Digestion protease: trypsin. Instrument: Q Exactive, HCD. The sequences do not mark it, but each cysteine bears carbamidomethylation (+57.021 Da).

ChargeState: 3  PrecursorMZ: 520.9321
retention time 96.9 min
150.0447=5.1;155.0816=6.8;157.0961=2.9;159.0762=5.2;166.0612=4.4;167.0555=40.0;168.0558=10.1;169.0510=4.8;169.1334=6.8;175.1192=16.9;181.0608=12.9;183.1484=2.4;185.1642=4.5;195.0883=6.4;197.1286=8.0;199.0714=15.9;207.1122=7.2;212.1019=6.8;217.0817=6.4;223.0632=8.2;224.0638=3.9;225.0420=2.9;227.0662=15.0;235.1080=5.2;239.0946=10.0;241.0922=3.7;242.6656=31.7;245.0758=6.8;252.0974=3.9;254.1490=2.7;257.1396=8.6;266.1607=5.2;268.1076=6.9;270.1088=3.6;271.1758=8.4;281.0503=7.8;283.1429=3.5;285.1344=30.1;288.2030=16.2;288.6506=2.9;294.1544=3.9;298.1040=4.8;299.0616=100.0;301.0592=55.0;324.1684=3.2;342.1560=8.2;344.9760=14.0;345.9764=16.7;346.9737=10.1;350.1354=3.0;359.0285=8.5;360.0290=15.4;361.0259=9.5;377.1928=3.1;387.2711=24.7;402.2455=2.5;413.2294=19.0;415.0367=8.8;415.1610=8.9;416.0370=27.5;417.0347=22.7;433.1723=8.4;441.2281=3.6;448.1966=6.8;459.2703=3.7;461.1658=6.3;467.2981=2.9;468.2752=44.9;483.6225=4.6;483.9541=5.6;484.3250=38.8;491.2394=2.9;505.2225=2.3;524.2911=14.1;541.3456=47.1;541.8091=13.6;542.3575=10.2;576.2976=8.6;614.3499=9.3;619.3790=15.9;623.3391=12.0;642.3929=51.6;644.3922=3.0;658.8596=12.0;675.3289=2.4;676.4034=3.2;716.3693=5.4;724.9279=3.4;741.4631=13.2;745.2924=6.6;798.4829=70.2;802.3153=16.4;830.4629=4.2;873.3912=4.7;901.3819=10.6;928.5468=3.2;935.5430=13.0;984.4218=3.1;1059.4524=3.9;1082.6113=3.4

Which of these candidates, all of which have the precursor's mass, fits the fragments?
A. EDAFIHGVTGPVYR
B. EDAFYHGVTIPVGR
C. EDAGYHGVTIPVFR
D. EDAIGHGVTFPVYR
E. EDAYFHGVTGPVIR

Choose E, EDAYFHGVTGPVIR. Matched b and y ions: 5 for A, 12 for B, 5 for C, 5 for D and 18 for E.

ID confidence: 99%
Ions assigned: 175.1192 y1 | 288.2030 y2 | 387.2711 y3 | 484.3250 y4 | 242.6656 y4²⁺ | 541.3456 y5 | 271.1758 y5²⁺ | 642.3929 y6 | 741.4631 y7 | 798.4829 y8 | 935.5430 y9 | 468.2752 y9²⁺ | 1082.6113 y10 | 541.8091 y10²⁺ | 623.3391 y11²⁺ | 658.8596 y12²⁺ | 716.3693 y13²⁺ | 245.0758 b2 | 467.2981 y4-NH3 | 459.2703 y9-H2O²⁺ | 227.0662 b2-H2O | 298.1040 b3-H2O | 461.1658 b4-H2O | 745.2924 b6-H2O | 802.3153 b7-H2O | 901.3819 b8-H2O | 1059.4524 b10-H2O | 217.0817 a2 | 155.0816 int(GP) | 157.0961 int(GV) | 159.0762 int(TG) | 169.1334 int(PV-CO) | 195.0883 int(HG) | 197.1286 int(PV) | 207.1122 int(AY-CO) | 235.1080 int(AY) | 254.1490 int(GPV) | 257.1396 int(FH-CO) | 285.1344 int(FH) | 294.1544 int(HGV) | 342.1560 int(FHG) | 350.1354 int(DAY) | 441.2281 int(FHGV) | 448.1966 int(YFH) | 505.2225 int(YFHG)